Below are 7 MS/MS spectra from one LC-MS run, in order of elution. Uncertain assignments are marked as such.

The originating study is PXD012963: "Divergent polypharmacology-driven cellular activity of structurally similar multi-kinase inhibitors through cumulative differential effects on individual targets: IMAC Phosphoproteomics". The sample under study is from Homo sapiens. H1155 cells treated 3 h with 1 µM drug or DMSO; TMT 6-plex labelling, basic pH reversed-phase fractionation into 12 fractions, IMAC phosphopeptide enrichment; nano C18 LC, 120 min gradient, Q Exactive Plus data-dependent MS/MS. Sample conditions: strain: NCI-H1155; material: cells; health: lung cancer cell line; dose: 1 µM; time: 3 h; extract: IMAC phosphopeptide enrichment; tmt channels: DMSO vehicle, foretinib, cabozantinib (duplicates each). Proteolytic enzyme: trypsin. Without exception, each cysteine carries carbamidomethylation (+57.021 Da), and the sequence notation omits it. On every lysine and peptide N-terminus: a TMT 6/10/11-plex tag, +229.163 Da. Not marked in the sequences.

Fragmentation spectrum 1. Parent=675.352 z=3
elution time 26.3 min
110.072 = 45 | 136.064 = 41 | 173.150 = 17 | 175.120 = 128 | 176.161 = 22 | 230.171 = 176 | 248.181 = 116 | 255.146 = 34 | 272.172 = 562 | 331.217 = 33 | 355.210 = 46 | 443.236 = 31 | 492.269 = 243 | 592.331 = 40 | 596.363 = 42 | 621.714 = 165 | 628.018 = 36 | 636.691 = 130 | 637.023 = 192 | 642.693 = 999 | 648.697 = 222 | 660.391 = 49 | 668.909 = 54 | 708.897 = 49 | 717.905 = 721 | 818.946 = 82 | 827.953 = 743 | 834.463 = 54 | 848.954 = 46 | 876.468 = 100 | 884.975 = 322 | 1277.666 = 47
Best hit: TFNLEKQN[Deamidated]HT[Phospho]PR
Match confidence: 90%
Mods: deamidation on N8 and phosphorylation on T10
Explained peaks: 175.120 y_1 +R, 272.172 y_2 +P, 331.217 b_1 +T, 592.331 b_3 +FN, 834.463 b_5 +LE, 596.363 b_6²⁺ +K, 660.391 b_7²⁺ +Q, 717.905 b_8²⁺ +N[Deamidated], 255.146 y_2-NH3, 355.210 y_3-H3PO4, 492.269 y_4-H3PO4, 708.897 b_8-H2O²⁺, 827.953 b_10-H3PO4²⁺, 642.693 parent-H3PO4³⁺, 110.072 immonium H, 230.171 cleaved tag

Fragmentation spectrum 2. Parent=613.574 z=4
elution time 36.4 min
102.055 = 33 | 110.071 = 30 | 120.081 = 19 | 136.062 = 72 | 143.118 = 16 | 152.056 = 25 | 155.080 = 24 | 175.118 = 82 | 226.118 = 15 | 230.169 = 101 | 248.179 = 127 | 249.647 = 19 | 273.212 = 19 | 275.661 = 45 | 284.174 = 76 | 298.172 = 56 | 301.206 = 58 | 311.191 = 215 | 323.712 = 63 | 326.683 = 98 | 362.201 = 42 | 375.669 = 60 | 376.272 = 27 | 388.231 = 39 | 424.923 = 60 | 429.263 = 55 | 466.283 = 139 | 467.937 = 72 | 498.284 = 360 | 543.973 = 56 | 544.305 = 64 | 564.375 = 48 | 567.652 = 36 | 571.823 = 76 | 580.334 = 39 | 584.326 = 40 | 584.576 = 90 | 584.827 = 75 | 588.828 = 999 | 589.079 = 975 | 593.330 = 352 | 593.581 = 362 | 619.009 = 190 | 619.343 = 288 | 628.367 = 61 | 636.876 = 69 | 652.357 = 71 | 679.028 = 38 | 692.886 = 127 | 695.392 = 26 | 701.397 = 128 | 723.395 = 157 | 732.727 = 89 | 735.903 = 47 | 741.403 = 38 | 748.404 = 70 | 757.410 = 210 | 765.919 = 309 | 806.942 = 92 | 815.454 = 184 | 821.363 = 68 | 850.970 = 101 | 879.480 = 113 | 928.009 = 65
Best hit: AQS[Phospho]PGAVEEILDRENKR selected as M+1
Match confidence: 99%
Mods: phosphorylation on S3
Explained peaks: 175.118 y_1 +R, 323.712 y_3²⁺ +NK, 388.231 y_4²⁺ +E, 466.283 y_5²⁺ +R, 311.191 y_5³⁺, 580.334 y_7²⁺ +LD, 636.876 y_8²⁺ +I, 424.923 y_8³⁺, 701.397 y_9²⁺ +E, 467.937 y_9³⁺, 765.919 y_10²⁺ +E, 815.454 y_11²⁺ +V, 543.973 y_11³⁺, 850.970 y_12²⁺ +A, 567.652 y_12³⁺, 879.480 y_13²⁺ +G, 928.009 y_14²⁺ +P, 619.009 y_14³⁺, 301.206 b_1 +A, 429.263 b_2 +Q, 821.363 b_6, 571.823 y_7-NH3²⁺, 628.367 y_8-NH3²⁺, 692.886 y_9-NH3²⁺, 757.410 y_10-NH3²⁺, 806.942 y_11-NH3²⁺, 498.284 b_3-H3PO4, 652.357 b_5-H3PO4, 723.395 b_6-H3PO4, 273.212 a_1, 588.828 parent-H3PO4⁴⁺, 155.080 int. PG, 226.118 int. PGA, 102.055 immonium E, 230.169 cleaved tag, 544.305 y_11³⁺ 13C, 589.079 parent-H3PO4⁴⁺ 13C, 619.343 y_14³⁺ 13C

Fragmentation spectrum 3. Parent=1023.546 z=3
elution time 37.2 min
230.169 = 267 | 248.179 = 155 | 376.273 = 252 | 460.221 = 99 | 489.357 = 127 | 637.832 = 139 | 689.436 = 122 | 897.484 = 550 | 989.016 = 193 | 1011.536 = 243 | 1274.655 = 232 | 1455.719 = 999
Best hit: DDNKDIDSEKEAAMEAEIK selected as M+1
Match confidence: 90%
Mods: only the fixed ones
Explained peaks: 376.273 y_1 +K, 489.357 y_2 +I, 689.436 y_4 +AE, 897.484 y_12²⁺, 1011.536 y_14²⁺ +ID, 460.221 b_2 +DD, 1274.655 b_7, 637.832 b_7²⁺, 989.016 b_11²⁺, 230.169 cleaved tag

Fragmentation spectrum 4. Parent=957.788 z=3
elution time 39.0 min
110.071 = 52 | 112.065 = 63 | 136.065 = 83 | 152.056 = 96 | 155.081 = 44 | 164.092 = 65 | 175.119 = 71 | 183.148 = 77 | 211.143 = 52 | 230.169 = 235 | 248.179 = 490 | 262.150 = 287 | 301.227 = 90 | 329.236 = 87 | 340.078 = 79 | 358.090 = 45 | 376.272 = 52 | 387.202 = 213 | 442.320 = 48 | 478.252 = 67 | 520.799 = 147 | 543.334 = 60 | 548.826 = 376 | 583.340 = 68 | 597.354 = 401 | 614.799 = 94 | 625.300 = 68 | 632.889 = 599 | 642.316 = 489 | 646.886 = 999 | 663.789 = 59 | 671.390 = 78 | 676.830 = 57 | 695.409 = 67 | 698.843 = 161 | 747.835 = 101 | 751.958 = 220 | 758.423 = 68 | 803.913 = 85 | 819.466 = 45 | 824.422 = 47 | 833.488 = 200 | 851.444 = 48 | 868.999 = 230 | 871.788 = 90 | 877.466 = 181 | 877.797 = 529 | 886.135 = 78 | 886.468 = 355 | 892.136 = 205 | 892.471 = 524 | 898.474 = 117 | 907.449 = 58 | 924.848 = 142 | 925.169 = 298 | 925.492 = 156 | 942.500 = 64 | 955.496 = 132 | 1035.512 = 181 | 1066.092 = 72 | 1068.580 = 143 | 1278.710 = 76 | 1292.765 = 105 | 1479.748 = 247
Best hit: ALEQSQS[Phospho]LPLPAPTSTS[Phospho]PSRGNSR selected as M+1
Match confidence: 55%
Lower-ranked matches: ALEQSQS[Phospho]LPLPAPTS[Phospho]TSPSRGNSR selected as M+1, probability 15%; ALEQSQS[Phospho]LPLPAPT[Phospho]STSPSRGNSR selected as M+1, probability 5%; ALEQSQS[Phospho]LPLPAPTST[Phospho]SPSRGNSR selected as M+1, probability 5%
Too few site-determining ions to place the modification firmly.
Explained peaks for the leading candidate: 175.119 y_1 +R, 262.150 y_2 +S, 387.202 y_7²⁺, 663.789 y_12²⁺, 747.835 y_14²⁺ +PA, 543.334 b_3 +ALE, 671.390 b_4 +Q, 758.423 b_5 +S, 886.468 b_6 +Q, 614.799 y_12-H3PO4²⁺, 698.843 y_14-H3PO4²⁺, 803.913 y_16-H3PO4²⁺, 955.496 b_7-H3PO4, 1068.580 b_8-H3PO4, 1278.710 b_10-H3PO4, 230.169 cleaved tag

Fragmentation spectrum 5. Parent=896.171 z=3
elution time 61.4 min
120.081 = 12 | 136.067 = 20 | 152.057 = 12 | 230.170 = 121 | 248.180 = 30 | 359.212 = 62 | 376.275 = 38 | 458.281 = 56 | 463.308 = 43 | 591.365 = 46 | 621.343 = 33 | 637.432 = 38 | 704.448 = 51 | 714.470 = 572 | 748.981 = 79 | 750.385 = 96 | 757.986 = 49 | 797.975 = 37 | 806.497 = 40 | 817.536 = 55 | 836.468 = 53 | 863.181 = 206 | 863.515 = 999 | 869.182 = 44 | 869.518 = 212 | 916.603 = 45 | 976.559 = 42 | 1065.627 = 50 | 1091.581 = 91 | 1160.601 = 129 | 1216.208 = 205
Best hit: EVYELLDS[Phospho]PGKVLLQSK selected as M+1
Match confidence: 99%
Mods: phosphorylation on S8
Explained peaks: 376.275 y_1 +K, 463.308 y_2 +S, 591.365 y_3 +Q, 704.448 y_4 +L, 817.536 y_5 +L, 916.603 y_6 +V, 637.432 y_7²⁺ +K, 714.470 y_9²⁺ +PG, 797.975 y_10²⁺ +S[Phospho], 359.212 b_1 +E, 458.281 b_2 +V, 621.343 b_3 +Y, 750.385 b_4 +E, 976.559 b_6 +LL, 1091.581 b_7 +D, 748.981 y_10-H3PO4²⁺, 806.497 y_11-H3PO4²⁺, 1065.627 y_15-H3PO4²⁺, 1160.601 b_8-H3PO4, 836.468 b_11-H3PO4²⁺, 863.181 parent-H3PO4³⁺, 230.170 cleaved tag, 863.515 parent-H3PO4³⁺ 13C

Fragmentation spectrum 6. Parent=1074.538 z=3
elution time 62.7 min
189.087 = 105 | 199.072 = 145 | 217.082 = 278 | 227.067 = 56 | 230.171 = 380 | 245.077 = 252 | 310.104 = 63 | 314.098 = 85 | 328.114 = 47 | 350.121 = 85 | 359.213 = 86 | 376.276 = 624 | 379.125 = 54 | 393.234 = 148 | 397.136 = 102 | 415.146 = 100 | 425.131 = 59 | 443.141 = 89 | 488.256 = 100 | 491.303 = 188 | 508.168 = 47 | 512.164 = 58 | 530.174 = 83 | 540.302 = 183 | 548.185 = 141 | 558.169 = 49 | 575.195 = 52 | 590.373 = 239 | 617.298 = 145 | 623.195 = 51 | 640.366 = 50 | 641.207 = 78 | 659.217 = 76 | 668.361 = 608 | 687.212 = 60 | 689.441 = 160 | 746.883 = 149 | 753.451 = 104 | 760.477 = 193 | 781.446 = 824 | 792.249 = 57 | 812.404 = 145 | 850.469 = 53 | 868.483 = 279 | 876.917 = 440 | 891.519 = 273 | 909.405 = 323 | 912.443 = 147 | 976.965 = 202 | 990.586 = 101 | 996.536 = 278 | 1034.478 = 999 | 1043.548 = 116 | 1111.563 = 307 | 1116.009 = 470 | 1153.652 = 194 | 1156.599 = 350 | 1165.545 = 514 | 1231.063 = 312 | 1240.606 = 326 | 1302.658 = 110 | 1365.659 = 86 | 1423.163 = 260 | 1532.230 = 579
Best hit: EEEYEPEKMEAEDYVMAVVDK selected as M+1
Match confidence: 99%
Mods: only the fixed ones
Explained peaks: 376.276 y_1 +K, 491.303 y_2 +D, 590.373 y_3 +V, 689.441 y_4 +V, 760.477 y_5 +A, 891.519 y_6 +M, 990.586 y_7 +V, 1153.652 y_8 +Y, 1043.548 y_14²⁺, 1156.599 y_16²⁺ +PE, 1302.658 y_18²⁺ +YE, 359.213 b_1 +E, 488.256 b_2 +E, 617.298 b_3 +E, 909.405 b_5 +YE, 746.883 b_8²⁺ +PEK, 812.404 b_9²⁺ +M, 876.917 b_10²⁺ +E, 912.443 b_11²⁺ +A, 976.965 b_12²⁺ +E, 1034.478 b_13²⁺ +D, 1116.009 b_14²⁺ +Y, 1165.545 b_15²⁺ +V, 1231.063 b_16²⁺ +M, 1365.659 b_19²⁺ +AVV, 1423.163 b_20²⁺ +D, 217.082 int. ED-CO, 227.067 int. ED-H2O, 245.077 int. ED, 230.171 cleaved tag

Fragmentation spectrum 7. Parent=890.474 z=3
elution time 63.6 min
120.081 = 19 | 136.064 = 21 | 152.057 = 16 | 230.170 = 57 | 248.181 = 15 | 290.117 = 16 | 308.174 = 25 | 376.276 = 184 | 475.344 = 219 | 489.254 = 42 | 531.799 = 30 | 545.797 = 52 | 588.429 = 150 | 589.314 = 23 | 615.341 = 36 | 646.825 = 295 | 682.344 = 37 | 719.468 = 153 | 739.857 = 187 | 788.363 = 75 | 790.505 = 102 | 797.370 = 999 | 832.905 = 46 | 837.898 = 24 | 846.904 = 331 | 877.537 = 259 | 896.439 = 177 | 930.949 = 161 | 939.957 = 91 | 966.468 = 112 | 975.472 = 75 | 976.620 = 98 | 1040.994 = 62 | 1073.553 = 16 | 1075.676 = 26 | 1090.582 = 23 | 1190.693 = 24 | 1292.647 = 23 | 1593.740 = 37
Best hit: NRDGGTFISDADDVVSAMIVK selected as M+1
Match confidence: 99%
Mods: only the fixed ones
Explained peaks: 376.276 y_1 +K, 475.344 y_2 +V, 588.429 y_3 +I, 719.468 y_4 +M, 790.505 y_5 +A, 877.537 y_6 +S, 1075.676 y_8 +VV, 1190.693 y_9 +D, 615.341 b_3 +NRD, 308.174 b_3²⁺, 489.254 b_7²⁺, 1090.582 b_8 +I, 545.797 b_8²⁺, 589.314 b_9²⁺ +S, 1292.647 b_10 +D, 646.825 b_10²⁺, 682.344 b_11²⁺ +A, 739.857 b_12²⁺ +D, 1593.740 b_13 +D, 797.370 b_13²⁺, 846.904 b_14²⁺ +V, 896.439 b_15²⁺ +V, 939.957 b_16²⁺ +S, 975.472 b_17²⁺ +A, 1040.994 b_18²⁺ +M, 1073.553 b_8-NH3, 788.363 b_13-H2O²⁺, 837.898 b_14-H2O²⁺, 930.949 b_16-H2O²⁺, 966.468 b_17-H2O²⁺, 290.117 int. SAM, 120.081 immonium F, 230.170 cleaved tag